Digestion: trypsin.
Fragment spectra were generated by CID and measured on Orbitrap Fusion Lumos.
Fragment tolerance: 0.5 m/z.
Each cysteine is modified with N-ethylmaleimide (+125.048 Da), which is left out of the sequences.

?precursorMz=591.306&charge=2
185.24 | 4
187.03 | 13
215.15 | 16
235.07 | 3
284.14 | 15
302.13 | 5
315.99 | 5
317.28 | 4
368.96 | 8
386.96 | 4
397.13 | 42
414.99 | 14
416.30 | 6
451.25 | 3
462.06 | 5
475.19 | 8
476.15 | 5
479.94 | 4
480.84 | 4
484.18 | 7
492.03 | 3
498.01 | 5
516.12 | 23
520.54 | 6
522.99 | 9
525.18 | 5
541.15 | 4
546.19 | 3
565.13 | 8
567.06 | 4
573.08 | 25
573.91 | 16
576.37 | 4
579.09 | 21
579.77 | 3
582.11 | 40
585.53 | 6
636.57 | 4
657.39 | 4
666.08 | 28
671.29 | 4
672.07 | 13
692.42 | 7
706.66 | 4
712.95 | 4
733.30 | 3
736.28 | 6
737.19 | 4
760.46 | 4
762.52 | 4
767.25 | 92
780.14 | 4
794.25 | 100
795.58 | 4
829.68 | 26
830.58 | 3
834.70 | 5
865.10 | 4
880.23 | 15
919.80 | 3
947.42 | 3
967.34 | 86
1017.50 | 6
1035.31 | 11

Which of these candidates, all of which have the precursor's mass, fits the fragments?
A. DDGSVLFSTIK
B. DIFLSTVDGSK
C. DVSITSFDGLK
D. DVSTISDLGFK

C, peptide DVSITSFDGLK. Looking at matched b and y ions, we get 2 for A, 2 for B, 13 for C and 9 for D.

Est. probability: 99%
Peak assignments:
| m/z | ion |
|---|---|
| 579.09 | y5 |
| 666.08 | y6 +S |
| 767.25 | y7 +T |
| 880.23 | y8 +I |
| 967.34 | y9 +S |
| 215.15 | b2 +DV |
| 414.99 | b4 +SI |
| 516.12 | b5 +T |
| 865.10 | b8 +SFD |
| 1035.31 | b10 +GL |
| 475.19 | y9-H2O^2 |
| 284.14 | b3-H2O |
| 397.13 | b4-H2O |
| 498.01 | b5-H2O |
| 187.03 | a2 |
| 386.96 | a4 |
| 582.11 | prec-H2O^2 |